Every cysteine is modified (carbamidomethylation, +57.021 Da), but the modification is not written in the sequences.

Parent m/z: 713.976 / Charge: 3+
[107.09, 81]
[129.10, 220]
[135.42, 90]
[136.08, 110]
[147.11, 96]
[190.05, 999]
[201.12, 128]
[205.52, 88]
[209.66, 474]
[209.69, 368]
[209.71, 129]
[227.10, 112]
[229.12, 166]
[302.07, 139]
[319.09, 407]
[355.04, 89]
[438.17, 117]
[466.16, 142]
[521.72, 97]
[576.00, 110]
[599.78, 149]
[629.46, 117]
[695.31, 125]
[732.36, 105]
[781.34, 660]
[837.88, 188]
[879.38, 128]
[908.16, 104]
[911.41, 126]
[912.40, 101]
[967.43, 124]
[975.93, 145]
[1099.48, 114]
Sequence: [Acetyl]-M[Oxidation]EFLGDSQNHDSSETEKK (90%)
PTMs: acetylation on the N-terminus and oxidation on M1
Monoisotopic mass: 2138.9062 Da
Share of listed intensity explained: 53%
Cleavages seen: 6 of 17
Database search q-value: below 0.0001
Neutral mass: 2138.906 Da
Order not shown by the fragments: G5-D6, S7-K17
Assignments: 147.11 (y1), 695.31 (y12²⁺), 781.34 (y14²⁺), 837.88 (y15²⁺), 911.41 (y16²⁺), 975.93 (y17²⁺), 190.05 (b1), 319.09 (b2), 466.16 (b3), 129.10 (y1-H2O), 967.43 (y17-NH3²⁺), 438.17 (a3)

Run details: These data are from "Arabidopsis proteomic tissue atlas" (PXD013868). Biological source: Arabidopsis thaliana. Sample conditions: strain: Columbia-0; genotype: wild type. Proteins were proteolysed with trypsin. Fragmentation was carried out by HCD, with Q Exactive HF as the instrument.